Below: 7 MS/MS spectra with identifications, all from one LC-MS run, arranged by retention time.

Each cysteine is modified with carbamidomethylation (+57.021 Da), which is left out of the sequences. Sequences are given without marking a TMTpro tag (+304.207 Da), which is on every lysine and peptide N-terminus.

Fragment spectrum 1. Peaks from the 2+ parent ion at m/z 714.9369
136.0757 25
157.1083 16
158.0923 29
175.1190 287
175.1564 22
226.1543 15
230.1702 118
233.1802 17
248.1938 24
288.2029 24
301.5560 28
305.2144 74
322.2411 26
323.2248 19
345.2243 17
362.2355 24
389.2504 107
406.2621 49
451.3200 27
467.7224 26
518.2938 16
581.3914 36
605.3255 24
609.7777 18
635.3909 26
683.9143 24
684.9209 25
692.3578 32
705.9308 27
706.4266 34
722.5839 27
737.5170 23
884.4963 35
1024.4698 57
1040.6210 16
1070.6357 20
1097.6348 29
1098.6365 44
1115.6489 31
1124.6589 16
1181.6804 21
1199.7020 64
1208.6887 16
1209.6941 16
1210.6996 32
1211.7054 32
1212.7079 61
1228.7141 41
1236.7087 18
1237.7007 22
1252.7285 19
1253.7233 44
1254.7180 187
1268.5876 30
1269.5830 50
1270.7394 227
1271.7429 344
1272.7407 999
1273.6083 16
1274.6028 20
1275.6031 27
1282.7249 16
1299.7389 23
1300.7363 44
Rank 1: KSSETLR [0.99]
Monoisotopic mass: 1427.8593 Da; Taxon: Rattus norvegicus
Interpreted peaks: [(157.1083, "y1-H2O"), (158.0923, "y1-NH3"), (175.1190, "y1"), (288.2029, "y2"), (305.2144, "tag ion"), (389.2504, "y3"), (518.2938, "y4"), (605.3255, "y5"), (692.3578, "y6"), (705.9308, "parent-H2O++"), (706.4266, "parent-NH3++"), (737.5170, "b1"), (1040.6210, "b4")]

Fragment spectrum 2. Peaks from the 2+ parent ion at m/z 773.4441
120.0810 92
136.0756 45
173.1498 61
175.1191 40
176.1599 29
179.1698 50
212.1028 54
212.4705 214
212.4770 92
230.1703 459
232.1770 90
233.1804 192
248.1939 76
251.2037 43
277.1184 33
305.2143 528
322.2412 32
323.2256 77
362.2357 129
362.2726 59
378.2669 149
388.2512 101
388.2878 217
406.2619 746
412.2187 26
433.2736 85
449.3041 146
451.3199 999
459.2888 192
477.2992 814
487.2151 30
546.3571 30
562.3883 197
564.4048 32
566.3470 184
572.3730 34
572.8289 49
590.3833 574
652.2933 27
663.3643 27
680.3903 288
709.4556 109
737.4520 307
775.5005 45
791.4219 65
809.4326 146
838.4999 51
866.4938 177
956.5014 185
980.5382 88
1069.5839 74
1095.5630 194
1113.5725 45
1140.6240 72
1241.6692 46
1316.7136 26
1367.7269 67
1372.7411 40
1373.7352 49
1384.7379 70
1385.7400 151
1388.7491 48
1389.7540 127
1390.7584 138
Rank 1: TALFENDK [0.99]
Monoisotopic mass: 1544.8696 Da; Taxon: Rattus norvegicus
Interpreted peaks: [(120.0810, "immonium F"), (277.1184, "int(FE)"), (305.2143, "tag ion"), (378.2669, "a1"), (406.2619, "b1"), (449.3041, "a2"), (451.3199, "y1"), (459.2888, "b2-H2O"), (477.2992, "b2"), (562.3883, "a3"), (566.3470, "y2"), (572.3730, "b3-H2O"), (590.3833, "b3"), (663.3643, "y3-NH3"), (680.3903, "y3"), (709.4556, "a4"), (737.4520, "b4"), (791.4219, "y4-H2O"), (809.4326, "y4"), (838.4999, "a5"), (866.4938, "b5"), (956.5014, "y5"), (980.5382, "b6"), (1069.5839, "y6"), (1095.5630, "b7"), (1140.6240, "y7")]

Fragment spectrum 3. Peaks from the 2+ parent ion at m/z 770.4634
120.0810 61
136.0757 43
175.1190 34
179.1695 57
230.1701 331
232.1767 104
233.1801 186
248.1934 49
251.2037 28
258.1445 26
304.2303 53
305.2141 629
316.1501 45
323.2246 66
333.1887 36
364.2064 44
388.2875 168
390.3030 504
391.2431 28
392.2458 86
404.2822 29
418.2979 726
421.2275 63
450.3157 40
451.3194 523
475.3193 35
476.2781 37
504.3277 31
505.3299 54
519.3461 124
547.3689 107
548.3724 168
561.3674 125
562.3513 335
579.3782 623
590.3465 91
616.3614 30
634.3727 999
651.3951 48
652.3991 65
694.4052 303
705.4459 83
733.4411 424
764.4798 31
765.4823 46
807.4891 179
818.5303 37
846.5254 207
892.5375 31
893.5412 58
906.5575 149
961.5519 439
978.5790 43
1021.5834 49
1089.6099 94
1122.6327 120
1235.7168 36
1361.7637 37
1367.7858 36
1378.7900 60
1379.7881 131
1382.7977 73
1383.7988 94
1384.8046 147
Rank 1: ITDVLDQK [0.99]
Monoisotopic mass: 1538.9165 Da; Taxon: Rattus norvegicus
Interpreted peaks: [(305.2141, "tag ion"), (316.1501, "int(TDV)"), (390.3030, "a1"), (418.2979, "b1"), (451.3194, "y1"), (519.3461, "b2"), (561.3674, "y2-H2O"), (562.3513, "y2-NH3"), (579.3782, "y2"), (616.3614, "b3-H2O"), (634.3727, "b3"), (694.4052, "y3"), (705.4459, "a4"), (733.4411, "b4"), (807.4891, "y4"), (818.5303, "a5"), (846.5254, "b5"), (906.5575, "y5"), (961.5519, "b6"), (1021.5834, "y6"), (1089.6099, "b7"), (1122.6327, "y7")]

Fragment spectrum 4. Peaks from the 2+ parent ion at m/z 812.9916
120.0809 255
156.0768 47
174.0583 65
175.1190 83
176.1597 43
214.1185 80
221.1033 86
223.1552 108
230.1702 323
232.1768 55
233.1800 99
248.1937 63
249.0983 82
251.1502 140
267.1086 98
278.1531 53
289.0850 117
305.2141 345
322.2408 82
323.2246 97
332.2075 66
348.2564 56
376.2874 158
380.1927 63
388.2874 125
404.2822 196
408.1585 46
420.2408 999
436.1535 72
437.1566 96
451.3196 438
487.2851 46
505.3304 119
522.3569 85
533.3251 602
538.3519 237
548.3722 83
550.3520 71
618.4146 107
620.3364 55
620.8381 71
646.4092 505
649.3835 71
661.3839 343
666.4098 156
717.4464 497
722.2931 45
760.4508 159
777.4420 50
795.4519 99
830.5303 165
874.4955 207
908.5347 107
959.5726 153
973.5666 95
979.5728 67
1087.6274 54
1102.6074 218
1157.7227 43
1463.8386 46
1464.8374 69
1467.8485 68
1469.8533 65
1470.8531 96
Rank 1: DLLALEQSK [0.99]
Monoisotopic mass: 1623.9693 Da; Taxon: Rattus norvegicus
Interpreted peaks: [(305.2141, "tag ion"), (420.2408, "b1"), (451.3196, "y1"), (505.3304, "a2"), (533.3251, "b2"), (538.3519, "y2"), (618.4146, "a3"), (646.4092, "b3"), (649.3835, "y3-NH3"), (666.4098, "y3"), (717.4464, "b4"), (777.4420, "y4-H2O"), (795.4519, "y4"), (830.5303, "b5"), (908.5347, "y5"), (959.5726, "b6"), (979.5728, "y6"), (1087.6274, "b7")]

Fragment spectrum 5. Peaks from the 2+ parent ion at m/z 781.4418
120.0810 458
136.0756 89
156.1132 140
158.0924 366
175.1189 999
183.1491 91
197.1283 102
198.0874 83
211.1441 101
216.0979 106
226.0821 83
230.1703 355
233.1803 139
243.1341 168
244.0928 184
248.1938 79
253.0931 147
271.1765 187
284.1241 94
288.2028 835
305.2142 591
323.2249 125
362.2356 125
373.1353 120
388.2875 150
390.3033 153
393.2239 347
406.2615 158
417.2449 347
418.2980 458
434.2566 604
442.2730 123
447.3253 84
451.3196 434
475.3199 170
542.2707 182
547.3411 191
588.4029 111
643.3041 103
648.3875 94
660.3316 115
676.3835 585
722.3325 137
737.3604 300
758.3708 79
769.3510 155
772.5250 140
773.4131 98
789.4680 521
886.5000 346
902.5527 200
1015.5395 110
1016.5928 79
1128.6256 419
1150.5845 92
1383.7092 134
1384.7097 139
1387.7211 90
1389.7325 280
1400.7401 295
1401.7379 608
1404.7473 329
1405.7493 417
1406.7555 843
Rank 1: ELELLNEELR [0.99]
Monoisotopic mass: 1560.8684 Da; Taxon: Rattus norvegicus
Interpreted peaks: [(158.0924, "y1-NH3"), (175.1189, "y1"), (271.1765, "y2-NH3"), (288.2028, "y2"), (305.2142, "tag ion"), (373.1353, "int(NEE)"), (406.2615, "a1"), (417.2449, "y3"), (434.2566, "b1"), (547.3411, "b2"), (643.3041, "y5-NH3"), (648.3875, "a3"), (660.3316, "y5"), (676.3835, "b3"), (773.4131, "y6"), (789.4680, "b4"), (886.5000, "y7"), (902.5527, "b5"), (1015.5395, "y8"), (1016.5928, "b6"), (1128.6256, "y9")]

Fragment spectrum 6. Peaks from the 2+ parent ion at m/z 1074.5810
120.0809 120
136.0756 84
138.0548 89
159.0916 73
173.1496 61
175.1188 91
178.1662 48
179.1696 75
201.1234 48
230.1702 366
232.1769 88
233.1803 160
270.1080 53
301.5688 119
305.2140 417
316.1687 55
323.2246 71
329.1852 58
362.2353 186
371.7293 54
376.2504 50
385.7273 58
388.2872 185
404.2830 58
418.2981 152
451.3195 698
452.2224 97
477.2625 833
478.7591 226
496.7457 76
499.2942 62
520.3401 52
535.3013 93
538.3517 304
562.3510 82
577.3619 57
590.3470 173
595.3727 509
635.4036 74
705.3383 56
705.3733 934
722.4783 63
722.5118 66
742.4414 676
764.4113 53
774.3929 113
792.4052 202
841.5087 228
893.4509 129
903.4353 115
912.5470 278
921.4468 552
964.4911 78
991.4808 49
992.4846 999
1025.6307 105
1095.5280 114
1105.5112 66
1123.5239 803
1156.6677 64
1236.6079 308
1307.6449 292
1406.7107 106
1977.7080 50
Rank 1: GDLDSEAMIAVFGSK [0.99]
Monoisotopic mass: 2147.1430 Da; Taxon: Rattus norvegicus
Interpreted peaks: [(120.0809, "immonium F"), (305.2140, "tag ion"), (316.1687, "int(AMI)"), (362.2353, "b1"), (451.3195, "y1"), (477.2625, "b2"), (520.3401, "y2-H2O"), (538.3517, "y2"), (562.3510, "a3"), (577.3619, "y3-H2O"), (590.3470, "b3"), (595.3727, "y3"), (705.3733, "b4"), (742.4414, "y4"), (764.4113, "a5"), (774.3929, "b5-H2O"), (792.4052, "b5"), (841.5087, "y5"), (893.4509, "a6"), (903.4353, "b6-H2O"), (912.5470, "y6"), (921.4468, "b6"), (964.4911, "a7"), (992.4846, "b7"), (1025.6307, "y7"), (1095.5280, "a8"), (1105.5112, "b8-H2O"), (1123.5239, "b8"), (1156.6677, "y8"), (1236.6079, "b9"), (1307.6449, "b10"), (1406.7107, "b11")]

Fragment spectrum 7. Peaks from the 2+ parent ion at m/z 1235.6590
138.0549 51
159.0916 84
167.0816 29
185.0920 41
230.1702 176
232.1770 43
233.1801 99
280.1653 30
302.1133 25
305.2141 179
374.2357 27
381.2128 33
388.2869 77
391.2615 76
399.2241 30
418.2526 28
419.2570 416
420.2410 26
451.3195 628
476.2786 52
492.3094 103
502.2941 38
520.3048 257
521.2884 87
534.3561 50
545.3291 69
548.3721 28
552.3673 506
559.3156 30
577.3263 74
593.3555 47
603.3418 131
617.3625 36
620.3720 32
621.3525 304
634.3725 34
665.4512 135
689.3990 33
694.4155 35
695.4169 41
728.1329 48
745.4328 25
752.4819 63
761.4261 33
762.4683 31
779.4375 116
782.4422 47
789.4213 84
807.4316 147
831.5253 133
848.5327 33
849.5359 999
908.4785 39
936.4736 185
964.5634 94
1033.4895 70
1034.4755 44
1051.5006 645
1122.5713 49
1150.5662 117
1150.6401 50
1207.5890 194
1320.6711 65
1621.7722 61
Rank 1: NTTWEDVGLWDPSLTK [0.99]
Monoisotopic mass: 2469.3037 Da; Taxon: Rattus norvegicus
Interpreted peaks: [(159.0916, "immonium W"), (167.0816, "int(PS-H2O)"), (185.0920, "int(PS)"), (302.1133, "int(WD)"), (305.2141, "tag ion"), (391.2615, "a1"), (399.2241, "int(PSLT)"), (419.2570, "b1"), (451.3195, "y1"), (492.3094, "a2"), (502.2941, "b2-H2O"), (520.3048, "b2"), (534.3561, "y2-H2O"), (552.3673, "y2"), (593.3555, "a3"), (603.3418, "b3-H2O"), (621.3525, "b3"), (665.4512, "y3"), (752.4819, "y4"), (779.4375, "a4"), (789.4213, "b4-H2O"), (807.4316, "b4"), (831.5253, "y5-H2O"), (849.5359, "y5"), (908.4785, "a5"), (936.4736, "b5"), (964.5634, "y6"), (1033.4895, "b6-H2O"), (1034.4755, "b6-NH3"), (1051.5006, "b6"), (1122.5713, "a7"), (1150.5662, "b7"), (1150.6401, "y7"), (1207.5890, "b8"), (1320.6711, "b9"), (1621.7722, "b11")]

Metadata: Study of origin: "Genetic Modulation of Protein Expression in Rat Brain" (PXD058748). The sample material stems from Rattus norvegicus. Proteolytic enzyme: trypsin. Mass spectrometer: Orbitrap Fusion. Fragmentation method: HCD.